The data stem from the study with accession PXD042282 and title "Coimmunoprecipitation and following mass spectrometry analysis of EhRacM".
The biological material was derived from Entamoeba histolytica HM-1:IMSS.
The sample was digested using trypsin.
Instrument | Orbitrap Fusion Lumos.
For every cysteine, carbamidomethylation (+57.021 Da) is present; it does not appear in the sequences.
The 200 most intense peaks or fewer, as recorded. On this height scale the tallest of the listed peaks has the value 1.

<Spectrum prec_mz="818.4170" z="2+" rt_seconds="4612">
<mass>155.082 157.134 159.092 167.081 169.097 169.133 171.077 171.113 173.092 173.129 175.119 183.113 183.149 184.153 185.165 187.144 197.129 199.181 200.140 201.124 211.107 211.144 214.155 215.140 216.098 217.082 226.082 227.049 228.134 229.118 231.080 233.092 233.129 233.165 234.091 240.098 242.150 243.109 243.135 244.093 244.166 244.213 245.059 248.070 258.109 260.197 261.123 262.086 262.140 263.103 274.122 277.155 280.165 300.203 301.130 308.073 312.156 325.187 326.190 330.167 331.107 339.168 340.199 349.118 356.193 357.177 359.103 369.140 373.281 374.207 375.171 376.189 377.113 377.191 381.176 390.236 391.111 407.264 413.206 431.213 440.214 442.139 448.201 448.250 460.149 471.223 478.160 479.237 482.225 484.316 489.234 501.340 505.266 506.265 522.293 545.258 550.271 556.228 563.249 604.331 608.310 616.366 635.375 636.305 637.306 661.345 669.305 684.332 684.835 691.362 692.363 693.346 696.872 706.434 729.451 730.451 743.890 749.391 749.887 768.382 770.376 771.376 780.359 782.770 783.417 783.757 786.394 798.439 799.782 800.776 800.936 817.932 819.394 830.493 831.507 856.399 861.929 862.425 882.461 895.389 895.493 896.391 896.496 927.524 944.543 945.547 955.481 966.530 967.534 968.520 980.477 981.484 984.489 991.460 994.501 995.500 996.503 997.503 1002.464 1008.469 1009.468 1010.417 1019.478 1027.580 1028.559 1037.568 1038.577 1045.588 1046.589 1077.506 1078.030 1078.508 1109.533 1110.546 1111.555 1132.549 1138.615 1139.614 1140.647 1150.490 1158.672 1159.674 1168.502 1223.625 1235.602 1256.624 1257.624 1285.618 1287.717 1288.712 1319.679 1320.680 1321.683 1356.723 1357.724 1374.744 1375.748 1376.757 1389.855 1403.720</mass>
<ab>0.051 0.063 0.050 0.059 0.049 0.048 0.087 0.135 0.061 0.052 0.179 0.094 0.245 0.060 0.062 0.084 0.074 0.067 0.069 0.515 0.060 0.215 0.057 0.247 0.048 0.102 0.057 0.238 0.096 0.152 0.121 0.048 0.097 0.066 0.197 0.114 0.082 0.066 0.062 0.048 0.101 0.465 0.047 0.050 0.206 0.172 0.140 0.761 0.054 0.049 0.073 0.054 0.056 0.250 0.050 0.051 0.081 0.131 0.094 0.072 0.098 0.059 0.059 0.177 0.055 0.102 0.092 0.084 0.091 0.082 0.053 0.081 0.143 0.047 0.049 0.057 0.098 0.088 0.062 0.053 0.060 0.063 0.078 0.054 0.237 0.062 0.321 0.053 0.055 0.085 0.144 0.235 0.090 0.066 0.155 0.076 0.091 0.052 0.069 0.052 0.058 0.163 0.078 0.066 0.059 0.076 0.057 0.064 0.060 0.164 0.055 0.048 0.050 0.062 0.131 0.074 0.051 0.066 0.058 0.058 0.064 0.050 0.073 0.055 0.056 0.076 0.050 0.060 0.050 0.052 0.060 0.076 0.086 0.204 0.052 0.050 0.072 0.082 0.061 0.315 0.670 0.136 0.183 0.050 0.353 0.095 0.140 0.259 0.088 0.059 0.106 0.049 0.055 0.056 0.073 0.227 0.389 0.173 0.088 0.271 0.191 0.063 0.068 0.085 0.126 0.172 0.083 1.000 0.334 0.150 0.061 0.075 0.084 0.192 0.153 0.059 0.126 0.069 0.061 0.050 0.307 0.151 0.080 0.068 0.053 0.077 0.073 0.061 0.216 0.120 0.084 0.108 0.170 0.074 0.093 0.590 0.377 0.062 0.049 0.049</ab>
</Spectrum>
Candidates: {"TCSEITNTLDQLIK": "99%"}
Formula: C68H118N18O26S
Theoretical neutral mass: 1634.8185 Da
Precursor mass error: +0.6 ppm
Cleavages seen: 11 of 13
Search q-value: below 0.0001
Observed mass: 1634.819 Da
Order not shown by the fragments: T1-C2, I13-K14
Assigned peaks:
1045.59  y9
262.09  b2
1374.74  y12
1375.75  y12 M+1
944.54  y8
1046.59  y9 M+1
478.16  b4
1158.67  y10
460.15  b4-H2O
501.34  y4
1287.72  y11
830.49  y7
234.09  a2
349.12  b3
260.20  y2
616.37  y5
1159.67  y10 M+1
377.11  CSE internal
729.45  y6
1028.56  y9-NH3
1288.71  y11 M+1
357.18  LDQ internal
331.11  b3-H2O
945.55  y8 M+1
1357.72  y12-NH3
359.10  CSE-H2O internal
373.28  y3
1002.46  b9-H2O
484.32  y4-NH3
1027.58  y9-H2O
312.16  SEI-H2O internal
730.45  y6 M+1
330.17  SEI internal
1376.76  y12 M+2
431.21  SEIT internal